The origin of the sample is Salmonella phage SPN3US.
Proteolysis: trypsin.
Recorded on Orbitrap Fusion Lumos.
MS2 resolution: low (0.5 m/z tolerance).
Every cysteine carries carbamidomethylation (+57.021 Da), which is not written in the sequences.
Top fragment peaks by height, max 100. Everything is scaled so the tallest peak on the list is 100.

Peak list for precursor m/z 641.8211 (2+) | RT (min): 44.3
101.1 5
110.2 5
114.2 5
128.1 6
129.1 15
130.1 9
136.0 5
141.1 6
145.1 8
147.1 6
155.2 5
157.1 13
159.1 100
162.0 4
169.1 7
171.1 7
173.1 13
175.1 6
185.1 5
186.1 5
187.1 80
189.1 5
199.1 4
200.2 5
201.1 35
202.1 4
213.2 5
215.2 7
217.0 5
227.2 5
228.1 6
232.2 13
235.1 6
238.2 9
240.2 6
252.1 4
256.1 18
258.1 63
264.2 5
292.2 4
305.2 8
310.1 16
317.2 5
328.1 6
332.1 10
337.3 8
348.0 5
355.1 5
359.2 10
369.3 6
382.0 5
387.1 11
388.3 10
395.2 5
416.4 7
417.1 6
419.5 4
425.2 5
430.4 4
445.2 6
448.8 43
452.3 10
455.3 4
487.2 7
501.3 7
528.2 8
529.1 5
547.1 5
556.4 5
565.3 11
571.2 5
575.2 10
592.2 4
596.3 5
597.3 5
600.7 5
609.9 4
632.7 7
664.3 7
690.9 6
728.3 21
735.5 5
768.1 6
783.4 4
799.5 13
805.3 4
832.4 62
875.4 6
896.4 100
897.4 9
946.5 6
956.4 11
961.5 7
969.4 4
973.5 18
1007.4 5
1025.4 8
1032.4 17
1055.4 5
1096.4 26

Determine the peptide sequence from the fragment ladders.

Precursor m/z 641.8211 at 2+ works out to 1281.628 Da neutral mass.

y-ion ladder, read starting at the C-terminus, from H2O plus a proton (19.018):
y1 147.1: +128.1 = K/Q
y3 305.2: +158.1 = a gap that could be A + S, or G + T
y4 452.3: +147.1 = perhaps F, or M(+15.99)
y5 565.3: +113.0 = L/I
y6 728.3: +163.0 = Y
y7 799.5: +71.2 = A
y8 896.4: +96.9 = P
y9 1025.4: +129.0 = E
y10 1096.4: +71.0 = A
Subtracting the last y ion from MH+: 186.2 = a gap that could be W, or A + D, or E + G, or S + V

We read the b series from the N-terminus, starting from a proton (1.007):
b 187.1: +186.1 = a gap that could be W, or A + D, or E + G, or S + V
b 258.1: +71.0 = A
b 387.1: +129.0 = E

Combined: [186.1]AEPAYL[147.1][158.1](K/Q). These steps give only the mass of each gap. L stands for leucine or isoleucine, which have the same mass.

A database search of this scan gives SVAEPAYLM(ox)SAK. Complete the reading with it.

186.1 Da is SV, whose residues add up to 186.100.
147.1 Da is M(ox), whose residues add up to 147.035.
158.1 Da is SA, whose residues add up to 158.069.
Its calculated mass is 1281.627 Da, and the precursor gives 1281.628.

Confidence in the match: high
Peak assignments:
ion	m/z
y1-H2O	129.1
imm Y	136.0
y1	147.1
a2	159.1
b2-H2O	169.1
b2	187.1
y2-H2O	200.2
y2-NH3	201.1
b3	258.1
y3	305.2
a4	359.2
b4	387.1
y8²⁺	448.8
y4	452.3
y5	565.3
y6	728.3
y7	799.5
y8	896.4
y8 iso1	897.4
y9-H2O	1007.4
y9	1025.4
y10	1096.4